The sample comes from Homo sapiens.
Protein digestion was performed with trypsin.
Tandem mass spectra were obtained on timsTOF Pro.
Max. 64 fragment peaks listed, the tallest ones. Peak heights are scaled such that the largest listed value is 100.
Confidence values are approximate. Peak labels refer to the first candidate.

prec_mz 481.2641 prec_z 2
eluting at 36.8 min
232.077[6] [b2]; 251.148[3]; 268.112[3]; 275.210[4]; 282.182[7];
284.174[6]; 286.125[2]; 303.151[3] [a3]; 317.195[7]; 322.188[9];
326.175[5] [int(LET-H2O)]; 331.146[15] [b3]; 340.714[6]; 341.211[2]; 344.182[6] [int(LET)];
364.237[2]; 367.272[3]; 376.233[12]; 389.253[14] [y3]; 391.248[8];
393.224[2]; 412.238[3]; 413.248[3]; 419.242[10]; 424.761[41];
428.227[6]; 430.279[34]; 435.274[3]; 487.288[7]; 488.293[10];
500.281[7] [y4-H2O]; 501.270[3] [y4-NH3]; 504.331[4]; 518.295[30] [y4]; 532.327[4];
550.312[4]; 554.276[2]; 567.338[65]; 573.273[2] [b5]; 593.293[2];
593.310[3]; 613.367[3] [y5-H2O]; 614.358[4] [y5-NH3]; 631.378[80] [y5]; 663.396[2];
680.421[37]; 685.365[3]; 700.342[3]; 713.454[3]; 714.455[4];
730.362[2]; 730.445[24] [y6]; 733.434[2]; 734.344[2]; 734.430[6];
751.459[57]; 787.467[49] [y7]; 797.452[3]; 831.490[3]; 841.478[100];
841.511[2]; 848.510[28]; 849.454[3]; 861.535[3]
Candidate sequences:
- C[Propionamide]GVLETIR (confidence 99%)
PTMs: propionamide on C1
Molecular formula: C40H72N12O13S
Calculated mass: 960.5063 Da
Mass error: +7.7 ppm
Bonds covered: 5 of 7
Cleavage: one end was not made by the enzyme
Residues the ladder does not order: T6-R8